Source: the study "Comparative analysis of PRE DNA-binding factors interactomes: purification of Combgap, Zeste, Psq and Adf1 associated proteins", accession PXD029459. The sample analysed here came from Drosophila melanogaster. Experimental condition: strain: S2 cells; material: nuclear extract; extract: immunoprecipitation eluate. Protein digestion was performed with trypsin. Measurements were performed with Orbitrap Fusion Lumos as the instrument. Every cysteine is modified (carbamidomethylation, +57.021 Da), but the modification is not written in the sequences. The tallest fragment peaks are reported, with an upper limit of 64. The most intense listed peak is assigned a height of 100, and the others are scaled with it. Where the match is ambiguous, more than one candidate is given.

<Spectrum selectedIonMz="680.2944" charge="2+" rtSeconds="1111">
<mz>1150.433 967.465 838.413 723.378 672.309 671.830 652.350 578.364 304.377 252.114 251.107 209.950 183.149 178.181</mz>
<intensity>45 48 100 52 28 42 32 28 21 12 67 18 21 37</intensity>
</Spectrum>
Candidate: DYNEDAADYKR
Posterior probability: 90%
Chemical formula: C57H82N16O23
Monoisotopic mass: 1358.5739 Da
Precursor error: +0.3 ppm
Source protein: QKR58E-1 (qkr58E-1, O44435)
Residues: 8-18
Precursor neutral mass: 1358.574 Da
Order not shown by the fragments: D1-N3, A7-R11
Peaks accounted for: 652.350 = y5; 723.378 = y6; 838.413 = y7; 967.465 = y8; 251.107 = a2